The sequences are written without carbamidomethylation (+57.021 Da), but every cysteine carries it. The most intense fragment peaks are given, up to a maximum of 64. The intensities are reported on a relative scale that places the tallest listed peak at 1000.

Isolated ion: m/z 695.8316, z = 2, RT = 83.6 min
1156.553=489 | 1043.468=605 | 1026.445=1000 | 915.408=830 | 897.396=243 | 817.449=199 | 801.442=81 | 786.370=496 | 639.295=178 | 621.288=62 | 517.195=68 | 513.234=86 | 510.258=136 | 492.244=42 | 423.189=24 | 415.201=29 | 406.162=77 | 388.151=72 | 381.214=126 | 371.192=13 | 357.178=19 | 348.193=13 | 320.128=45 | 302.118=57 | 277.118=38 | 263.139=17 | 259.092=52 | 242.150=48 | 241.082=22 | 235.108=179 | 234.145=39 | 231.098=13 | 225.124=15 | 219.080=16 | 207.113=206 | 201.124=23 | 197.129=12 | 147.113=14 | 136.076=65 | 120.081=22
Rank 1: AYIQEFQ[+0.9840]EFSK
Estimated probability: 0.99
Calculated mass: 1389.6452 Da
Mass error: +2.4 ppm
Intensity explained: 90%
Cleavages seen: 9 of 10
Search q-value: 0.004
Source protein: Olfactomedin-like protein 1 (OLFML1, Q6UWY5)
Residues: 55-65
Species: Homo sapiens
Residues the ladder does not order: A1-Y2
What each peak is:
1156.553=489 y9 | 1043.468=605 y8 | 1026.445=1000 y8-17 | 915.408=830 y7 | 897.396=243 y7-18 | 817.449=199 ? | 801.442=81 ? | 786.370=496 y6 | 639.295=178 y5 | 621.288=62 y5-18 | 517.195=68 ? | 513.234=86 y8-18^2 | 510.258=136 y4 | 492.244=42 y4-18 | 423.189=24 ? | 415.201=29 ? | 406.162=77 internal EFQ[+0.9840] | 388.151=72 internal EFQ[+0.9840]-18 | 381.214=126 y3 | 371.192=13 internal IQE | 357.178=19 ? | 348.193=13 b3 | 320.128=45 ? | 302.118=57 ? | 277.118=38 internal EF | 263.139=17 ? | 259.092=52 internal Q[+0.9840]E | 242.150=48 internal IQ | 241.082=22 internal Q[+0.9840]E-18 | 235.108=179 b2 | 234.145=39 y2 | 231.098=13 internal Q[+0.9840]E-28 | 225.124=15 ? | 219.080=16 ? | 207.113=206 a2 | 201.124=23 ? | 197.129=12 ? | 147.113=14 y1 | 136.076=65 Y immonium | 120.081=22 F immonium

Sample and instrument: Species: Homo sapiens. Conditions of this sample: clinical group: ovarian cancer metastasis; extract: ECM enrichment, urea solubilization, trypsin digest. Digestion of the proteins employed trypsin. For these measurements the instrument was Q Exactive.